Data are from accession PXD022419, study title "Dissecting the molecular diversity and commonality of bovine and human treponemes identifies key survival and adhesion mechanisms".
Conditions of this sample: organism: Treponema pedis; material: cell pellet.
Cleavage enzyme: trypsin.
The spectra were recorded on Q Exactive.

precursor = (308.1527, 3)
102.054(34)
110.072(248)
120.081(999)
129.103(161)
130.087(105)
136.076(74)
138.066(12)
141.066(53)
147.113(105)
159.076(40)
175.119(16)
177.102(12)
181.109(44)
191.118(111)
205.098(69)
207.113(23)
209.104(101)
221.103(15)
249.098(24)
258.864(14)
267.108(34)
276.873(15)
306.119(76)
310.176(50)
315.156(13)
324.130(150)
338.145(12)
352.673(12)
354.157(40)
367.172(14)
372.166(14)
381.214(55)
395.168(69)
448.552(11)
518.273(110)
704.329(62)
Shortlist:
#1 AFGEHAYK 99%
Modified residues: none
Formula: C43H59N11O12
Monoisotopic mass: 921.4345 Da
Error: +2.0 ppm
Explained intensity: 90%
Backbone bonds with an ion: 5 of 7
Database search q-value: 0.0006
Measured neutral mass: 921.436 Da
Order not fixed by the main ion series: A1-F2, G3-E4
What each peak is: 120.081 -> imm(F); 110.072 -> imm(H); 129.103 -> y1-H2O; 324.130 -> internal-GEH; 191.118 -> a2; 518.273 -> y4; 147.113 -> y1; 130.087 -> y1-NH3; 209.104 -> internal-HA; 306.119 -> internal-GEH-H2O; 136.076 -> imm(Y); 205.098 -> internal-FG; 395.168 -> internal-GEHA; 381.214 -> y3; 310.176 -> y2; 181.109 -> internal-HA-CO; 102.054 -> imm(E); 267.108 -> internal-EH; 249.098 -> internal-EH-H2O; 372.166 -> internal-HAY; 315.156 -> y5-H2O++; 352.673 -> y6++; 177.102 -> internal-FG-CO; 338.145 -> internal-EHA